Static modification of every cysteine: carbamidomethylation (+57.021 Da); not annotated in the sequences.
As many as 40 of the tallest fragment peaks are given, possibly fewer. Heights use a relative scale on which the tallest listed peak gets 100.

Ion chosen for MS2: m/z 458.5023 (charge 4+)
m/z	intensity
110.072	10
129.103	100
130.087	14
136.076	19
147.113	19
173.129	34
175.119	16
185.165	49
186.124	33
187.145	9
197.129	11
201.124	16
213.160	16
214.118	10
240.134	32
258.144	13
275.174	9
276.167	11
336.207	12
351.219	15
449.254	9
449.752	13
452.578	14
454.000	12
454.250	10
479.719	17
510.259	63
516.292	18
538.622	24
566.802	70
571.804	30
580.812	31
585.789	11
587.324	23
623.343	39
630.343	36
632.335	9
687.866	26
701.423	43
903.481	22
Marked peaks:
| m/z | ion |
|---|---|
| 175.12 | y1 +R |
| 276.17 | y2 +T |
| 510.26 | y8²⁺ |
| 566.80 | y9²⁺ +L |
| 623.34 | y10²⁺ +L |
| 687.87 | y11²⁺ +E |
| 587.32 | y14³⁺ +KEK |
| 186.12 | y3-H2O²⁺ |
| 454.00 | precursor-H2O⁴⁺ |
| 454.25 | precursor-NH3⁴⁺ |
Putative peptide: AKEKELLSREEELTR
Reliability: very high, 99%
Runners-up: none
PTMs: none | Share of listed intensity explained: 31% | Cleavages seen: 7 of 14 | Source protein: Mitogen-activated protein kinase kinase kinase 11 (MAP3K11, Q16584) | Position in protein: 412-426 | Taxon: Homo sapiens | Observed mass: 1829.980 Da | Residues the ladder does not order: K2-K4, S8-L13

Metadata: Source organism: Homo sapiens. The sample: material: cultured breast cancer cells. Digested with trypsin. MS2 fragmentation method: HCD.